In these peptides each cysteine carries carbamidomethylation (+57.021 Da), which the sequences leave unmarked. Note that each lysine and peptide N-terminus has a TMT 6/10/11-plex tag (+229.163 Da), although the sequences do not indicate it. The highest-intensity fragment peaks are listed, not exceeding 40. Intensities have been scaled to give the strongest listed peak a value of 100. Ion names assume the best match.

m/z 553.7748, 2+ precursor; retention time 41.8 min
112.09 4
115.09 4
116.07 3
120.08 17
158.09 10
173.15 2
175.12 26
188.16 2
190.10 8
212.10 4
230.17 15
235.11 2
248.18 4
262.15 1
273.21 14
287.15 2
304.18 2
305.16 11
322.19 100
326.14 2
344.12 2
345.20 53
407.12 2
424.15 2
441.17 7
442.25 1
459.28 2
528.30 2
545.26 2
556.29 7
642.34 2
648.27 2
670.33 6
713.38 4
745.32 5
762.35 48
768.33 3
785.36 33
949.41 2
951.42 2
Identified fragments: 175.12 is y1 +R | 322.19 is y2 +F | 762.35 is y6 | 345.20 is b1 +D | 442.25 is b2 +P | 556.29 is b3 +N | 670.33 is b4 +N | 785.36 is b5 +D | 158.09 is y1-17 | 304.18 is y2-18 | 305.16 is y2-17 | 648.27 is y5-17 | 745.32 is y6-17 | 768.33 is b5-17 | 528.30 is a3 | 642.34 is a4 | 545.26 is precursor-17^2 | 212.10 is PN internal | 326.14 is PNN internal | 344.12 is NND internal | 441.17 is PNND internal | 112.09 is Imm-R-17 | 120.08 is Imm-F | 230.17 is tag ion
Ranked matches:
1. DPNNDFR: 0.99
Mods: only the fixed ones; Elemental formula: C44[13C]4H72N13[15N]O16; Theoretical neutral mass: 1105.5355 Da; Precursor error: -0.4 ppm; Explained intensity: 87%; Bonds covered: 6 of 6; From protein: Thioredoxin domain-containing protein 17 (Txndc17, Q9CQM5); Species: Mus musculus; Order not fixed by the main ion series: none

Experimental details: The sample analysed here came from Mus musculus. Conditions of this sample: material: primary lung fibroblasts; tmt channels: control, hypoosmotic, hyperosmotic, low temperature, high temperature (duplicates) mixed in one run. Peptides were produced with trypsin as the protease. Measured on Q Exactive (HCD).